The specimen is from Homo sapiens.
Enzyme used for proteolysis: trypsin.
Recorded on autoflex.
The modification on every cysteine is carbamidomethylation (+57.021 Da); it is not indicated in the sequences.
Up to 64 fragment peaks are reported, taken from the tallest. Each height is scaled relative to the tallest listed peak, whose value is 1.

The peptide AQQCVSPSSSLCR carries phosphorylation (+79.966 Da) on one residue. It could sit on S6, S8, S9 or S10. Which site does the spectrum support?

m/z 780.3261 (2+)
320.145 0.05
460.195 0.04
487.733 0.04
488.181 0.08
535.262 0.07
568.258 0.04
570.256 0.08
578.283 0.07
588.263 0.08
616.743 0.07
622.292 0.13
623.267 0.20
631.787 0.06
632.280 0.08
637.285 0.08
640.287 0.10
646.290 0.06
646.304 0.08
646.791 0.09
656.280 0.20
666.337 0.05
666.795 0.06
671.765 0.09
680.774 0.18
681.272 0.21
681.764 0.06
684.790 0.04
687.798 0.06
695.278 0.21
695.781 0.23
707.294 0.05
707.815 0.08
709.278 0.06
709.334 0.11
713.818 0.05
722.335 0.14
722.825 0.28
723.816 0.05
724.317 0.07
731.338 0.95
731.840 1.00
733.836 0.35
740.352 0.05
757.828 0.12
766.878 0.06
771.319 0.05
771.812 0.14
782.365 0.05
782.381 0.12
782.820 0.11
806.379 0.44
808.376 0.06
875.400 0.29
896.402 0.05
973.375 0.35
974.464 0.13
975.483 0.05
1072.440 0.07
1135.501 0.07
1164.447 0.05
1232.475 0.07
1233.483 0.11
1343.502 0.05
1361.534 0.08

Evidence: y6 at 709.334 and y7 at 806.379. Fits S6. Does not fit S8. Compatible with y5 at 622.292, y6 at 709.334 and y7 at 806.379: S6. Not compatible: S9. It is S6, and not S10, that fits y5 at 622.292, y6 at 709.334 and y7 at 806.379. S6 is the modified position, so the peptide reads AQQCVS[Phospho]PSSSLCR.

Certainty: firm, 99%
Peak labels: 731.840 = precursor-H3PO4 2+ isotope, 731.338 = precursor-H3PO4 2+, 806.379 = y7, 973.375 = y8, 875.400 = y8-H3PO4, 681.272 = y11 2+ isotope, 656.280 = b6-H3PO4, 680.774 = y11 2+, 771.812 = precursor-NH3 2+, 974.464 = y9-H3PO4, 622.292 = y5, 709.334 = y6, 1233.483 = y10 isotope, 671.765 = y11-H2O 2+, 616.743 = y10 2+, 1232.475 = y10, 535.262 = y4, 1072.440 = y9, 631.787 = y11-H3PO4 2+, 771.319 = precursor-H2O 2+, 1343.502 = y11-NH3, 487.733 = y9-H3PO4 2+